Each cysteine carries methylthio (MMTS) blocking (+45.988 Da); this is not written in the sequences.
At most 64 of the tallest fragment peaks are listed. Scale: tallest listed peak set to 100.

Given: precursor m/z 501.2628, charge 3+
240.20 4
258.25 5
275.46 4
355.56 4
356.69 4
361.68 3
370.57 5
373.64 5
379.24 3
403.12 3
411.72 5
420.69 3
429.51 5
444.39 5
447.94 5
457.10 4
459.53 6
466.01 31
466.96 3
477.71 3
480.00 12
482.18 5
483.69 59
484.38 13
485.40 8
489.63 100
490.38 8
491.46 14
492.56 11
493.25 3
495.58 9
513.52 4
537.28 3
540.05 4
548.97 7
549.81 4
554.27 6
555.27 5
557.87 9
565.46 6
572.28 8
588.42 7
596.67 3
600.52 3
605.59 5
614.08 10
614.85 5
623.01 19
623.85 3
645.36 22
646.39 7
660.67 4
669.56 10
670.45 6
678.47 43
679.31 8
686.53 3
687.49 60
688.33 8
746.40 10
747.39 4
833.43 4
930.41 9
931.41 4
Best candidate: KEDKAPSTGEAIQK (prob. 0.90)
PTMs: none
Molecular formula: C63H108N18O24
Calculated mass: 1500.7784 Da
Matched intensity: 43%
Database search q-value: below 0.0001
From protein: Charged multivesicular body protein 4b (BEMITA_LOCUS8936, A0A9P0F575)
Species: Bemisia tabaci
Residues the ladder does not order: K4-A5, E10-A11, I12-Q13
Matched peaks: 466.01 -> y9 2+ | 484.38 -> b4-NH3 | 495.58 -> prec-H2O 3+ | 554.27 -> b5-H2O | 557.87 -> b11 2+ | 565.46 -> y11 2+ | 572.28 -> b5 | 588.42 -> y5 | 614.08 -> y12-H2O 2+ or b12 2+ | 623.01 -> y12 2+ | 645.36 -> y6 | 646.39 -> y6 iso1 | 669.56 -> b13-H2O 2+ or b6 | 678.47 -> b13 2+ | 687.49 -> y13 2+ | 746.40 -> y7 | 747.39 -> y7 iso1 | 833.43 -> y8 | 930.41 -> y9 | 931.41 -> y9 iso1

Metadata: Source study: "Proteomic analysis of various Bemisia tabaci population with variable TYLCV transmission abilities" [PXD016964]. The biological material was derived from Bemisia tabaci. Recorded for this sample: material: whole adult insects; medium: cotton seedlings. Proteins were proteolysed with trypsin. Instrument for these spectra: LTQ Orbitrap Velos. Fragment masses are of low resolution, good to about 0.5 m/z.